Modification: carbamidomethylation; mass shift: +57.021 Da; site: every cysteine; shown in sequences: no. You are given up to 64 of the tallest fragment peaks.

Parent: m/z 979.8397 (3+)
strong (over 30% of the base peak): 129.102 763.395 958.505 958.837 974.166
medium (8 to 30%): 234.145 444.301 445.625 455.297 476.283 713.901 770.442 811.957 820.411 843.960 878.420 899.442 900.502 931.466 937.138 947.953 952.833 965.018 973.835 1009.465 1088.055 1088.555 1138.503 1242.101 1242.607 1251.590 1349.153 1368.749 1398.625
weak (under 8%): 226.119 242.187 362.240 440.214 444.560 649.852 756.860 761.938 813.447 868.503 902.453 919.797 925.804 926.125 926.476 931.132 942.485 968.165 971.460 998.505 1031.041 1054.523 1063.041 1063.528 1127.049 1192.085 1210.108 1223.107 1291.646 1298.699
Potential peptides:
1. KLNVTEQEKIDKLM(ox)IEMDGTENKSK	almost certain
Modified residues: oxidation on M14; Chemical formula: C123H213N33O45S2; Monoisotopic mass: 2936.4835 Da; Error: +4.7 ppm; Matched intensity: 77%; Bonds covered: 18 of 24; Protein match: Alpha-enolase (ENO1, P06733); Organism: Homo sapiens; Measured neutral mass: 2936.497 Da; Residues the ladder does not order: T5-E6, K9-D11, G19-E21, S24-K25
Fragment matches: 129.102 y1-H2O, 234.145 y2, 242.187 b2, 362.240 y3, 455.297 b4, 476.283 y4, 649.852 b11++, 713.901 b12++, 761.938 b13-NH3++, 763.395 y7, 770.442 b13++, 813.447 b7, 820.411 y14++, 843.960 b14++, 878.420 y8, 899.442 y23+++, 900.502 b15++, 937.138 y24+++, 942.485 b8, 958.505 precursor-CH4SO+++, 958.837 precursor-CH4SO+++ isotope, 965.018 b16++, 973.835 precursor-H2O+++, 974.166 precursor-NH3+++, 998.505 y17++, 1009.465 y9, 1054.523 y18-NH3++, 1063.041 y18++, 1088.055 b18++, 1088.555 b18++ isotope, 1127.049 y19++, 1138.503 y10, 1210.108 y21-CH4SO++, 1223.107 b21-NH3++, 1242.101 y21++, 1242.607 y21++ isotope, 1251.590 y11, 1291.646 y22++, 1298.699 b11, 1398.625 y12

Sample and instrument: The sample material stems from Homo sapiens. Conditions of this sample: clinical group: histologically normal; time: fetal; material: ovary; extract: basic reversed-phase peptide fractionation; method: basic reversed-phase fractionation, LTQ Orbitrap Velos; fraction: 06. Peptides were produced with trypsin as the protease. Peptide fragmentation: HCD.